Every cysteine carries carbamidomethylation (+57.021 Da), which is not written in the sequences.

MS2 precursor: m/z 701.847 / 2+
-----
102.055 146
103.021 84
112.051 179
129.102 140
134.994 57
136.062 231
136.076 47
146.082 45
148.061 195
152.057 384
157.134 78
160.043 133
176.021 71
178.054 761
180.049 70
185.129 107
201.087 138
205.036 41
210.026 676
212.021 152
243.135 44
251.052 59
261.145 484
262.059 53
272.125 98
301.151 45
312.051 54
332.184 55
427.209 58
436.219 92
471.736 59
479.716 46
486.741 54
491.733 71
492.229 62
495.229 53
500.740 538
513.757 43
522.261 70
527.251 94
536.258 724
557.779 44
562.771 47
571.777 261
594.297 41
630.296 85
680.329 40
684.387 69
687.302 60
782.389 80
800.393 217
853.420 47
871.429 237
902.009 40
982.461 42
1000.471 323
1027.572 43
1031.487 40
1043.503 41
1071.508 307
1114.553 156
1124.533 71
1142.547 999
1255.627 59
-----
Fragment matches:
102.055: a1
148.061: y1
157.134: internal-AL-CO
185.129: internal-AL
201.087: internal-EA
243.135: y2-H2O
261.145: y2
272.125: internal-AEA
332.184: y3
427.209: b8-H2O^2+
436.219: b8^2+
491.733: b9-H2O^2+
492.229: b9-NH3^2+
500.740: b9^2+
527.251: b10-H2O^2+
536.258: b10^2+
562.771: b11-H2O^2+
571.777: b11^2+
687.302: b6
782.389: b7-H2O
800.393: b7
853.420: b8-H2O
871.429: b8
982.461: b9-H2O
1000.471: b9
1071.508: b10
1114.553: a11
1124.533: b11-H2O
1142.547: b11
1255.627: b12
Proposed sequence: ENSREALAEAALE, probability 99%
Molecular formula: C57H95N17O24
Cleavages seen: 7 of 12
Measured neutral mass: 1401.679 Da
Order not fixed by the main ion series: E1-A6

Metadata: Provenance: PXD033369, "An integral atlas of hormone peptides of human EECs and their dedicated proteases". The sample was taken from Homo sapiens. Lysates: urea lysis, methanol/chloroform peptide extraction; supernatants acidified. Reduction/alkylation, Oasis HLB SPE. Nano-LC C18 (Poroshell 50 cm), 95 min gradient, Orbitrap Exploris 480 DDA, stepped HCD. Conditions of this sample: genotype: PCSK2 knockout. Proteolysis: trypsin. These spectra were measured on Orbitrap Exploris 480.